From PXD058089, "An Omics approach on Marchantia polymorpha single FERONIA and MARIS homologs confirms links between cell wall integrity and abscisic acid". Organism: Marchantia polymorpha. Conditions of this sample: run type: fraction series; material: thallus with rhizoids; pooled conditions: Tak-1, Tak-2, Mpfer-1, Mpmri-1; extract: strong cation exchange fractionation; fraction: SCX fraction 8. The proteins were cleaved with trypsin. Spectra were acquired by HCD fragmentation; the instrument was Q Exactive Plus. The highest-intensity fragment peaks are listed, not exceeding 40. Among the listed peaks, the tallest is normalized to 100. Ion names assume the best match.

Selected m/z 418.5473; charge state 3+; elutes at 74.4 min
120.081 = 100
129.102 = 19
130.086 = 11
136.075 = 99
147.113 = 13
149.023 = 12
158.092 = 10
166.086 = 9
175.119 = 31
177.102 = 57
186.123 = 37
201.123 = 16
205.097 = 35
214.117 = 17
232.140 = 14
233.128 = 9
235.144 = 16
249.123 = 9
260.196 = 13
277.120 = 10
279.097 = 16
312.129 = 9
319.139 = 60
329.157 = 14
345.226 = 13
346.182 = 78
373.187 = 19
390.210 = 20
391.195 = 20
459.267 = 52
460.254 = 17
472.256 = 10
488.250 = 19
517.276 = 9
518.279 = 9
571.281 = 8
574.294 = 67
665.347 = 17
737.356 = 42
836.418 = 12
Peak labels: immonium F at 120.081, immonium Y at 136.075, y1-17 at 158.092, y1 at 175.119, a2 at 177.102, int. NV-28 at 186.123, b2 at 205.097, int. NV at 214.117, y2 at 232.140, int. YD at 279.097, b3 at 319.139, y3-17 at 329.157, y3 at 346.182, y4 at 459.267, int. FNVV at 460.254, b5 at 517.276, y5 at 574.294, y6 at 737.356, y7 at 836.418
Leading candidate: GFNVVYDINGR
Estimated probability: 0.99
PTMs: none; Precursor error: +0.0 ppm; Explained intensity: 73%; Bond coverage: 9 of 10; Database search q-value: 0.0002; Organism: Marchantia polymorpha; Order not shown by the fragments: G1-F2